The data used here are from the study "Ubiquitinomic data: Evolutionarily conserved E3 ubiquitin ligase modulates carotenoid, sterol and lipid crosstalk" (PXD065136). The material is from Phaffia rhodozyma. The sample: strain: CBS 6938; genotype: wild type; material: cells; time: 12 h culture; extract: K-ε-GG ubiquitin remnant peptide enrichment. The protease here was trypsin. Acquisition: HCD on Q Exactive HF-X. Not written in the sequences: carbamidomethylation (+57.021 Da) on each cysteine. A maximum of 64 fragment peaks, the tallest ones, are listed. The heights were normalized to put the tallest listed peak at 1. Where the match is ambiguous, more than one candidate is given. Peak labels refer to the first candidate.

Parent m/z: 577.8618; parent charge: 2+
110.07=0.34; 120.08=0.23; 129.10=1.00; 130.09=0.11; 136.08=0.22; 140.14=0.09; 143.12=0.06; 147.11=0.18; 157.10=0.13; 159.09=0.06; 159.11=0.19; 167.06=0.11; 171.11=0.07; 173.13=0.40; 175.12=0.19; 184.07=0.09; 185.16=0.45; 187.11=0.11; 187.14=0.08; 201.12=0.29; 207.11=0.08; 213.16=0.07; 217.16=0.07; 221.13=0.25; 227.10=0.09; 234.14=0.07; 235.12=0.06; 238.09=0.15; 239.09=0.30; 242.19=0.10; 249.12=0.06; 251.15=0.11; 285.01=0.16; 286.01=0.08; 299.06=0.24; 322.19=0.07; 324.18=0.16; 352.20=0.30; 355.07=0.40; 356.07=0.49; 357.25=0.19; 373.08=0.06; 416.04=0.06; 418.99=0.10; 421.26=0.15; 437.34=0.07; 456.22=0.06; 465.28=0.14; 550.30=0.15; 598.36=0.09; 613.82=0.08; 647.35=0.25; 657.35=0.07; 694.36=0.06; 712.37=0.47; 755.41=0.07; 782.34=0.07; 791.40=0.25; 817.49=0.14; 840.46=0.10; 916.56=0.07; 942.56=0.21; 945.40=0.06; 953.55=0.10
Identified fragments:
129.10  y1-H2O
185.16  a2
942.56  y9
357.25  y3
147.11  y1
130.09  y1-NH3
242.19  a3
213.16  b2
ID: LVGNTSILPLK, probability 0.90
Mods: none; Formula: C53H95N13O15; Calculated monoisotopic mass: 1153.7071 Da; Mass error: +1.7 ppm; Share of listed intensity explained: 22%; Protein: Actin-related protein 2/3 complex subunit 3 (A0A0F7SF40); Location: 16-26